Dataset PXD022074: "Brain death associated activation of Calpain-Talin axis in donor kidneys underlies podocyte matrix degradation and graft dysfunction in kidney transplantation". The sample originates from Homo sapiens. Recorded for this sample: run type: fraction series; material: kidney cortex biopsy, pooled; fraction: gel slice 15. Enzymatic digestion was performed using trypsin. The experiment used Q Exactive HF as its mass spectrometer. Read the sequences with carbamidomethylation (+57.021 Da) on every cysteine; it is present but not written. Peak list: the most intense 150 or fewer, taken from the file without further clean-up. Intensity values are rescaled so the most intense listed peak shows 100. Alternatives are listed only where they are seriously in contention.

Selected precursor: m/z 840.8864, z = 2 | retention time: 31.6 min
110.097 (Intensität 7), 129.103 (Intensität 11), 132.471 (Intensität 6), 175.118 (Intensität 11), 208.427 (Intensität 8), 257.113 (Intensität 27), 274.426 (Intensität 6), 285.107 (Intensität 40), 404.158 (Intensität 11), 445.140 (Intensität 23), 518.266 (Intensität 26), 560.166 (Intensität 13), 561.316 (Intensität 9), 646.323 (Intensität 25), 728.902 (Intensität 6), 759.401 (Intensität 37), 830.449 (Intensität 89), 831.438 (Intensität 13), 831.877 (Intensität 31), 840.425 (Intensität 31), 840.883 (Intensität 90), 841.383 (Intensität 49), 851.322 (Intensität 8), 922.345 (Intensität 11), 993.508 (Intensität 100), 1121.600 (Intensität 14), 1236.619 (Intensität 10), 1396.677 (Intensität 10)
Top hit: (+26)-EECDKYALQSQQR [90%]
Modified residues: an acetaldehyde adduct on the N-terminus
Mass error: +0.5 ppm
Matched intensity: 88%
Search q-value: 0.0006
From protein: 3-ketoacyl-CoA thiolase, mitochondrial (ACAA2, P42765)
Organism: Homo sapiens
Measured neutral mass: 1679.758 Da
Residues the ladder does not order: E1-E2, S10-Q12
Peak annotations: y8 (993.508), p^2 (840.883), y7 (830.449), p^2+i (841.383), b2 (285.107), y6 (759.401), p-H2O^2 (831.877), a2 (257.113), y4 (518.266), y5 (646.323), b3 (445.140), y9 (1121.600), b4 (560.166), y1 (175.118), internal CDK (404.158), b7 (922.345), y10 (1236.619), y11 (1396.677), y9^2 (561.316), b6 (851.322)